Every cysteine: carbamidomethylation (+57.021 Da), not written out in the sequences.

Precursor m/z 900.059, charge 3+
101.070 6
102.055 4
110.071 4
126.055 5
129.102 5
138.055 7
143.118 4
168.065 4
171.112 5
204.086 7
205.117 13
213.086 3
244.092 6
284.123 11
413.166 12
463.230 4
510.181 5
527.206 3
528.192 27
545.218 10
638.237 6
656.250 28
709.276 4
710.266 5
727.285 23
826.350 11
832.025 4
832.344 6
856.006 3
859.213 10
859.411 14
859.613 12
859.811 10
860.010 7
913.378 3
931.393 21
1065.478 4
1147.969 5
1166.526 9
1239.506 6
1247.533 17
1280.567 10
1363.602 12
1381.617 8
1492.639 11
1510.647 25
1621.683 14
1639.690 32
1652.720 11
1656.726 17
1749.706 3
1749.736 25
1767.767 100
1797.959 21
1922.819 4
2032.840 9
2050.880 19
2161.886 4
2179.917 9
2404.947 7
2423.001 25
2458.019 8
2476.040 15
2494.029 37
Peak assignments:
- 205.117: y2 +VS
- 931.393: y9
- 213.086: b2 +DP
- 463.230: b4 +IH
- 1065.478: b9
- 1166.526: b10 +T
- 1280.567: b11 +N
- 1381.617: b12 +T
- 1510.647: b13 +E
- 1639.690: b14 +E
- 1767.767: b15 +Q
- 2050.880: b18 +PGE
- 2179.917: b19 +E
- 1147.969: b20²⁺ +D
- 2423.001: b21 +Q
- 2494.029: b22 +A
- 1247.533: b22²⁺
- 913.378: y9-H2O
- 1363.602: b12-H2O
- 1492.639: b13-H2O
- 1621.683: b14-H2O
- 1749.736: b15-H2O
- 2032.840: b18-H2O
- 2161.886: b19-H2O
- 2476.040: b22-H2O
- 143.118: internal AV-CO
- 171.112: internal AV
- 244.092: internal DQ
- 284.123: internal PGE
- 413.166: internal PGEE
- 528.192: internal PGEED
- 656.250: internal PGEEDQ
- 101.070: imm. Q
- 102.055: imm. E
- 110.071: imm. H
Call: DPIHKTDEETNTEEQPGEEDQAVS
Assignment confidence: 99%
Other candidates: none close
Formula: C109H168N30O50; Explained intensity: 69%; Bonds covered: 14 of 23; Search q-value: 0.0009; Observed mass: 2697.155 Da; Order not shown by the fragments: D1-P2, I3-H4, K5-E9, P16-E18, V23-S24

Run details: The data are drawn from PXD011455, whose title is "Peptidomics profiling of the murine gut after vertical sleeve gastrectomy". The sample material stems from Mus musculus. The sample: extract: 80% acetonitrile supernatant, HLB solid phase extraction, reduced and alkylated peptides. The experiment did not involve protease digestion of the sample. Instrument = Q Exactive.